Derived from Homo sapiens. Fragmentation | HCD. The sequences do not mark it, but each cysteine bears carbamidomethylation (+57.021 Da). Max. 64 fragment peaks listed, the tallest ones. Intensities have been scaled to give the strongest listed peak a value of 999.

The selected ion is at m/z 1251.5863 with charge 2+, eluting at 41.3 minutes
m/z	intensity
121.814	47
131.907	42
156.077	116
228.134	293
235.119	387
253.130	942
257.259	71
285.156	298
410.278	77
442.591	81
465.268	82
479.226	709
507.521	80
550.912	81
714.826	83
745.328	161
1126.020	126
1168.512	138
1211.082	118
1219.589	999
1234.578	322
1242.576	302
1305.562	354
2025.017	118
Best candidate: NLGVQQSQGWVHYM[+15.9949]IHEPEPH
Estimated probability: 90%
Mods: oxidation on M14; Formula: C111H160N32O33S; Precursor neutral mass: 2501.158 Da; Residues the ladder does not order: N1-L2, V4-V11, Y13-I15, H16-E17, P18-E19
Assignments:
156.077	y1
228.134	b2
235.119	y2-18
253.130	y2
285.156	b3
479.226	y4
745.328	y6
1168.512	y9
1219.589	precursor-64(2+)
1242.576	precursor-18(2+)
1305.562	y10